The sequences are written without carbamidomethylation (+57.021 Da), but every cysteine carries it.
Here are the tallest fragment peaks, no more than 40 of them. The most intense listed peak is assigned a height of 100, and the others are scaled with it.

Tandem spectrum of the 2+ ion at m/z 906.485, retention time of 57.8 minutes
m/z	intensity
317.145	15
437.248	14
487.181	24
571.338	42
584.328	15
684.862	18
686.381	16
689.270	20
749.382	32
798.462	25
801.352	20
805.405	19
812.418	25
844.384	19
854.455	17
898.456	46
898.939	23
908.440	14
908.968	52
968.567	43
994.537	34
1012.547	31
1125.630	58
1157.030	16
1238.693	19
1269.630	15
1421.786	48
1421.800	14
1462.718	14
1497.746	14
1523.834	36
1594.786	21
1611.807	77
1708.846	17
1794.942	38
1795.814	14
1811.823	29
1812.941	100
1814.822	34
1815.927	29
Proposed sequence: AAM(ox)TPQDLGLLNPWLR (prob. 90%)
PTMs: oxidation on M3
Chemical formula: C81H130N22O23S
Calculated mass: 1810.9400 Da
Cleavages seen: 4 of 15
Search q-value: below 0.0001
From protein: Carbonic anhydrase (D1631_01990, A0A3M7LFR2)
Position in protein: 107-122
Organism: Chryseobacterium nematophagum
Precursor neutral mass: 1810.955 Da
Order not shown by the fragments: A1-T4, P5-L8, G9-L10, L11-N12, P13-R16
Ions assigned:
- 571.338: y4
- 798.462: y6
- 844.384: b8
- 968.567: y8
- 1421.786: y12

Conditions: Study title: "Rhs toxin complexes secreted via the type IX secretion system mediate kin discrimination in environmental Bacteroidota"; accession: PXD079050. The sample comes from Chryseobacterium nematophagum. Sample details: material: culture supernatant (secreted proteins); time: overnight culture; extract: TCA precipitation. Digestion: trypsin. What were the spectra measured on? timsTOF HT.